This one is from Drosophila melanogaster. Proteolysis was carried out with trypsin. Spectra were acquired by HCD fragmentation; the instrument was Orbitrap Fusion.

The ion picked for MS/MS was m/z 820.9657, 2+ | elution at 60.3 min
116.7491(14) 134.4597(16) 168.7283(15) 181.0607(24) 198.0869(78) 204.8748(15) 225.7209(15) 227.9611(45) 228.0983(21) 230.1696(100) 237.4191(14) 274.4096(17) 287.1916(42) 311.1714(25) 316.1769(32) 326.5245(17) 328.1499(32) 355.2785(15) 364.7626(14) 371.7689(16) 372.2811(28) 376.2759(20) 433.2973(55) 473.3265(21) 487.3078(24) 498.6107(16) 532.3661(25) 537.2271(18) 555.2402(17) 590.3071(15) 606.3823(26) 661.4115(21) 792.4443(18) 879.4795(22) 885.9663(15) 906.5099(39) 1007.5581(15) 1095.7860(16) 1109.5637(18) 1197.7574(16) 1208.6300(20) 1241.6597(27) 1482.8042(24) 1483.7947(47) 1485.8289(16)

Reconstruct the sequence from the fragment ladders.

Given a precursor m/z of 820.9657 and a charge of 2+, the neutral mass equals 1639.917 Da.

y series, read from the C-terminus, beginning at water plus a proton (19.018):
y1 376.2759: +357.2581 = K(+229.16)
y2 433.2973: +57.0214 = G
y3 532.3661: +99.0688 = V
y4 661.4115: +129.0454 = E
y? 906.5099: +245.0984 = a mass that would fit M + N
y? 1007.5581: +101.0482 = T
y? 1241.6597: +234.1016 = a mass that would fit A + Y, or F + S, or H + P
Going from the last y ion to the whole peptide (MH+): 399.26 = a mass that would fit A + V, or G + L/I, after taking off the terminal +229.16

From a start of one proton (1.007), the b ions read from the N-terminal end:
b1 287.1916: +286.1843 = G with the terminal +229.16
b3 487.3078: +200.1162 = a mass that would fit L/I + S, or T + V
b? 792.4443: +305.1365 = an unresolved gap
b? 879.4795: +87.0352 = S
b? 1109.5637: +230.0842 = a mass that would fit E + T
b? 1208.6300: +99.0663 = V
Interval from the last b ion to the full peptide (MH+ less H2O): 414.28 = a mass that would fit G + K(+229.16)

Joining the ladders at b 287.1916 and y 1241.6597: 113.08 = L/I
Joining the ladders at b 487.3078 and y 1241.6597: 87.04 = S
Joining the ladders at b 487.3078 and y 1007.5581: 147.07 = F
Joining the ladders at b 792.4443 and y 906.5099: 57.02 = G
Joining the ladders at b 879.4795 and y 661.4115: 101.04 = T

The peptide that matches is [TMT6plex]-GISFTGSTEVGK[TMT6plex], with a calculated mass of 1639.919 Da. Note that the steps do not separate L from I.

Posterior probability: 99%
Ion assignments: cleaved tag (230.1696) | b1 (287.1916) | a2 (372.2811) | y1 (376.2759) | y2 (433.2973) | b3 (487.3078) | y3 (532.3661) | y4 (661.4115) | b6 (792.4443) | b7 (879.4795) | y7 (906.5099) | y8 (1007.5581) | b9 (1109.5637) | b10 (1208.6300) | y10 (1241.6597)